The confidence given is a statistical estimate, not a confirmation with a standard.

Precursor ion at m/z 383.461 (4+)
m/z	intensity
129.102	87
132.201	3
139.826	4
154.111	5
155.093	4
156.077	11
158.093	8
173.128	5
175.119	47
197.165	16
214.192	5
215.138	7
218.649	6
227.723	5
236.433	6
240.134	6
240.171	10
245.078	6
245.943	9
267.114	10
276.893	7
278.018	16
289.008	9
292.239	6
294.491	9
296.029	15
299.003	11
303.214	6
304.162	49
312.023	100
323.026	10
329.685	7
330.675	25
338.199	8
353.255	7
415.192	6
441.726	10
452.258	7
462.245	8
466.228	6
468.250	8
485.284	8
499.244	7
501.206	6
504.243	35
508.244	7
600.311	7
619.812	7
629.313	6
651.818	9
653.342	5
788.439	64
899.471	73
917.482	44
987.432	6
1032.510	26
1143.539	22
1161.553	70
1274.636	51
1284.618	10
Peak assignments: 129.102 = b2^2, 899.471 = y7-18, 1161.553 = y9, 788.439 = y6, 1274.636 = y10, 304.162 = y2, 175.119 = y1, 917.482 = y7, 504.243 = y4, 1032.510 = y8, 330.675 = y5^2, 1143.539 = y9-18, 240.171 = b2-17, 485.284 = int EKRA, 158.093 = y1-17, 468.250 = y11^3, 508.244 = y8-17^2, 353.255 = b3-17, 245.078 = int ED, 415.192 = y3-18, 629.313 = y10-17^2
Sequences that fit:
* KKIEDEKRAEER (prob. 99%)
PTMs: none | Elemental formula: C63H111N21O23 | Monoisotopic mass: 1529.8162 Da | Intensity explained: 63% | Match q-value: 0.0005 | From protein: Microfibrillar-associated protein 1 (mfap-1, Q93712) | Taxon: Caenorhabditis elegans | Termini: one end was not made by the enzyme

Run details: Organism(s): Caenorhabditis elegans. Sample conditions: strain: syp-4::ha(ie29); gfp::cosa-1(meIs8); genotype: HA-tagged SYP-4, GFP-tagged COSA-1; material: meiotic nuclei from germline; time: young adult (48 hours after L1); medium: peptone-enriched nematode growth medium with E. coli OP50; treatment: bait: anti-HA antibody (SYP-4::HA); extract: anti-HA immunoprecipitation, in-gel digestion. The proteins had been digested by chymotrypsin.